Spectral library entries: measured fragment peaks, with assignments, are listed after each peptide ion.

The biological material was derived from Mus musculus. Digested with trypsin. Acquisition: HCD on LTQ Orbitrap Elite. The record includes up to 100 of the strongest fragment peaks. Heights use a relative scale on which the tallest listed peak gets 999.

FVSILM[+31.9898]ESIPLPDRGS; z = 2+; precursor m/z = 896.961
162.713 36
170.614 32
174.075 30
181.544 187
181.564 154
186.422 32
194.229 30
197.129 34
219.149 95 a(2)
268.652 39
316.165 89 b(3)-H2O
334.177 67 b(3)
375.124 46
429.249 64 b(4)-H2O
470.331 43
481.045 40
531.252 368 y(5)
542.315 41
736.299 45
741.389 999 y(7)
788.381 50
834.410 46 b(7)-H2O
852.403 45 b(7)
854.481 91 y(8)
921.450 46 b(8)-H2O
941.507 75 y(9)
1034.510 75 b(9)-H2O
1070.555 63 y(10)
1233.576 103 y(11)
1346.660 101 y(12)
1399.176 42
1546.770 65 y(14)
1785.579 50
Probability: 0.90

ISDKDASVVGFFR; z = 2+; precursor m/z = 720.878
129.094 21
129.102 237
136.075 76
147.113 81
157.133 34
166.930 30
173.129 49 a(2)
175.119 136 y(1)
177.101 34
181.558 377
185.165 41
201.123 106 b(2)
226.118 171
229.117 51
233.164 194
244.129 184 int DK
258.997 39
261.158 130
284.159 49
292.129 52
298.137 74 b(3)-H2O
309.180 55
313.152 70 int SDK-H2O
316.149 70 b(3)
322.187 132 y(2)
323.645 35
331.161 125 int SDK
341.146 43
341.562 40
359.155 42 int DKD
362.207 53
366.203 131
404.150 44
413.216 41
422.160 38
426.233 47 b(4)-H2O
430.194 47 int DKDA
440.147 36
444.245 215 b(4)
446.188 56 int SDKD
458.219 40
460.231 45
469.257 65 y(3)
504.320 49
524.630 37
526.277 450 y(4)
539.276 64
541.265 84 b(5)-H2O
547.299 223
559.273 284 b(5)
563.305 409 y(10)++
602.327 63
607.298 74
612.311 64
620.820 551 y(11)++
625.346 409 y(5)
630.309 240 b(6)
655.333 77 y(12)-H2O++
655.825 67 y(12)-NH3++
658.341 76
664.336 862 y(12)++
666.852 54
669.325 120
675.348 77
679.342 71
702.377 53
703.355 121
711.871 594 p-H2O++
717.352 111
724.416 223 y(6)
774.449 72
789.402 180
790.395 57
798.396 59 b(8)-H2O
811.445 543 y(7)
816.410 131 b(8)
865.443 104
882.483 675 y(8)
903.482 91
915.482 147 b(9)
919.462 107
951.471 54
952.486 50
964.512 70
965.486 62
971.502 154
973.519 54
978.484 58
997.509 999 y(9)
1072.560 101
1119.566 61 b(11)
1126.070 42
1240.644 89
1241.623 111
1327.643 73
Probability: 0.99